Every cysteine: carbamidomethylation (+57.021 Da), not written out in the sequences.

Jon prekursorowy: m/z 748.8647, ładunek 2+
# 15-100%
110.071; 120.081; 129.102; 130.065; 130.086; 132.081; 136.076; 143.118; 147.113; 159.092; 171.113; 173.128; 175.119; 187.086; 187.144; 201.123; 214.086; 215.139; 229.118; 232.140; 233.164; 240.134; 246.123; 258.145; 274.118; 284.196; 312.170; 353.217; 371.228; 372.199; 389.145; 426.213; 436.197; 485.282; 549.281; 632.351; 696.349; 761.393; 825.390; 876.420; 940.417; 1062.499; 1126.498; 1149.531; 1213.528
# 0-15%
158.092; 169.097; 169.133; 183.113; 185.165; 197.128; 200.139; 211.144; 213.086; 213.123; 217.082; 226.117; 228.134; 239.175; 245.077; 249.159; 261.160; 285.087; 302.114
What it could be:
  LGISWDEFIGM[Oxidation]GR [high, 99%]
Modified residues: oxidation on M11
Error: +1.3 ppm
Cleavages seen: 10 of 12
Observed mass: 1495.715 Da
Stretches of unproven order: L1-G2, G10-M11
Peak assignments: 120.081 immonium F, 143.118 a2, 158.092 y1-NH3, 159.092 immonium W, 171.113 b2, 175.119 y1, 232.140 y2, 240.134 internal GIS-H2O, 258.145 internal GIS, 284.196 b3, 353.217 b4-H2O, 371.228 b4, 372.199 y4-CH4SO, 389.145 internal SWD, 436.197 y4, 485.282 y5-CH4SO, 549.281 y5, 632.351 y6-CH4SO, 696.349 y6, 761.393 y7-CH4SO, 825.390 y7, 876.420 y8-CH4SO, 940.417 y8, 1062.499 y9-CH4SO, 1126.498 y9, 1149.531 y10-CH4SO, 1213.528 y10

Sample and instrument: Protease used: trypsin. These are HCD spectra acquired on Q Exactive.